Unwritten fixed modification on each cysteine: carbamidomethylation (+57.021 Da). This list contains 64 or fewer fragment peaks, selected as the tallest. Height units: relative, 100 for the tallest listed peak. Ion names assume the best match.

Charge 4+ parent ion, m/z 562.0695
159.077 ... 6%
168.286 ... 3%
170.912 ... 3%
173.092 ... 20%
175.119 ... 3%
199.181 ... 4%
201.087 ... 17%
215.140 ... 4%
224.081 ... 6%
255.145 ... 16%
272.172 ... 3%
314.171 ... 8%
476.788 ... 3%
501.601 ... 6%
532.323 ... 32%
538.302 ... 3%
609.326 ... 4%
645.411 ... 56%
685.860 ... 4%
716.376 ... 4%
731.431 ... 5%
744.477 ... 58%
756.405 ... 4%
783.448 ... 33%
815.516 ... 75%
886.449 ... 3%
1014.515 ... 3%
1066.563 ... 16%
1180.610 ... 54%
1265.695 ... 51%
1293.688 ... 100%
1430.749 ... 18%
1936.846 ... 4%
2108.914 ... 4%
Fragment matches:
175.119 → y1
199.181 → a2
255.145 → y2-NH3
272.172 → y2
476.788 → y8++
532.323 → y4
645.411 → y5
744.477 → y6
783.448 → b6
815.516 → y7
1066.563 → b9
1180.610 → b10
1265.695 → a11
1293.688 → b11
1430.749 → b12
Shortlist:
* LLRREDAPDNLHAVIFLPR (prob. 0.99)
PTMs: none; Formula: C101H165N31O27; Calculated monoisotopic mass: 2244.2491 Da; Share of listed intensity explained: 82%; Bonds covered: 10 of 18; Protein: Shikimate kinase (aroK, A0A060HGS3); Position in protein: 159-177; Protein's organism: Nitrososphaera viennensis; Neutral mass: 2244.249 Da; Order not fixed by the main ion series: L1-D6, A7-D9, F16-L17

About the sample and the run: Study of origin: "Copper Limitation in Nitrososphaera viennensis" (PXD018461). Origin (species): Nitrososphaera viennensis EN76. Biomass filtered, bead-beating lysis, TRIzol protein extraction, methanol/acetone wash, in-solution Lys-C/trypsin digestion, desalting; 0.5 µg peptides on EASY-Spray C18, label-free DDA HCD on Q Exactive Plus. Experimental condition: strain: EN76; material: cells; treatment: copper limitation (TETA chelator); time: 13 days; extract: TRIzol protein extract. Proteins were proteolysed with trypsin. Measurements were performed with Q Exactive Plus as the instrument. Charge deconvolution was applied to those fragments whose charge was readable.